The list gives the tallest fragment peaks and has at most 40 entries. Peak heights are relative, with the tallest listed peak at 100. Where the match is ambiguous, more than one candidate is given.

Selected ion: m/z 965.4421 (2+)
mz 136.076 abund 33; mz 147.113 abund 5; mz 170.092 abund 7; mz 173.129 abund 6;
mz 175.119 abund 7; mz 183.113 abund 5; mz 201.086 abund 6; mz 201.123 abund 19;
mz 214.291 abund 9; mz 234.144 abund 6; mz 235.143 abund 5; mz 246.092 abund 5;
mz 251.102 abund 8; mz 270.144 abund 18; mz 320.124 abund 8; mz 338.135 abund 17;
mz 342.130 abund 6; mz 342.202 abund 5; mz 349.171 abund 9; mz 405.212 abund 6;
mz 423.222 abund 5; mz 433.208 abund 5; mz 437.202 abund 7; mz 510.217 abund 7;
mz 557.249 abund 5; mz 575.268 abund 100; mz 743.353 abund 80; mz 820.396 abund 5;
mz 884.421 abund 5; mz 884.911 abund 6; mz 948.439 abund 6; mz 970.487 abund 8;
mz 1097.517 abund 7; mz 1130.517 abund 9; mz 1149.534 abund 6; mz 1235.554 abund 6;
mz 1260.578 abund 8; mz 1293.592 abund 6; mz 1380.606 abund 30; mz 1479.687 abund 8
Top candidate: ISSYVSYC[Carbamidomethyl]GGLPAPEDSK, 90%
Mods: carbamidomethylation on C8
Elemental formula: C84H128N20O30S
Error: -6.7 ppm
Matched intensity: 79%
Cleavages seen: 11 of 17
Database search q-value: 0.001
Observed mass: 1928.870 Da
Order not fixed by the main ion series: I1-S2, S3-Y4, G9-L11, P12-A13, P14-E15
Fragment ions: 575.268: y5, 743.353: y7, 136.076: Y immonium, 1380.606: y13, 201.123: b2, 270.144: b3-H2O, 338.135: int SSY, 1130.517: y11, 349.171: y3, 251.102: int SY, 1479.687: y14, 320.124: int SSY-H2O, 970.487: y10, 437.202: int SSYV, 510.217: int PAPED, 342.130: int PED, 1293.592: y12, 234.144: y2, 173.129: a2, 183.113: b2-H2O, 147.113: y1, 557.249: y5-H2O, 433.208: b4-H2O

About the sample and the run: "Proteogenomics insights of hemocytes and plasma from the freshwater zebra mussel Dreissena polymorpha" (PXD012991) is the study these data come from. The biological material was derived from Dreissena polymorpha. Enzyme used for proteolysis: trypsin. Recorded on Q Exactive.